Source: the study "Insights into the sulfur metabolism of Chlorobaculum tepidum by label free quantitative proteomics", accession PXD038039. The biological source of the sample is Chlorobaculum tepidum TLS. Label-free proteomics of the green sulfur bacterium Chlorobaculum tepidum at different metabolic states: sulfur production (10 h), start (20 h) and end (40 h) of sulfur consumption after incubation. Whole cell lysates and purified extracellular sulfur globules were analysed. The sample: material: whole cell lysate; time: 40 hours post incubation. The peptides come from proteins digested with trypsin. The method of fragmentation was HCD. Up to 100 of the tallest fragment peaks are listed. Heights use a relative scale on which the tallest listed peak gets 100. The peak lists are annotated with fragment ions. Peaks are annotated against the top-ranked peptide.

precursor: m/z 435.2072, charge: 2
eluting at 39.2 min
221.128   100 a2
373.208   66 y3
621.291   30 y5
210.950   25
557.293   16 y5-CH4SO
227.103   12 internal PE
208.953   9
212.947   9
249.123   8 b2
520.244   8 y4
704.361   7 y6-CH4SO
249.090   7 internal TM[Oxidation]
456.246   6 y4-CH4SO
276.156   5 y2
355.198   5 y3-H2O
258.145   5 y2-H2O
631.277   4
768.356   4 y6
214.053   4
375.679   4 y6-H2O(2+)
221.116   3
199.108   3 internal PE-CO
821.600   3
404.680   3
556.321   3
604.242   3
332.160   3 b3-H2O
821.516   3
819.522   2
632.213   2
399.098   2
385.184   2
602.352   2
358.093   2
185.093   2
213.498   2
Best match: TFTM[Oxidation]PEK
Reliability: high, 99%
Could also be: none
Mods: oxidation on M4; Chemical formula: C38H60N8O13S; Monoisotopic mass: 868.4001 Da; Matched intensity: 77%; Backbone bonds with an ion: 5 of 6; Protein match: DUF1997 domain-containing protein (CT0122, Q8KG46); Observed mass: 868.400 Da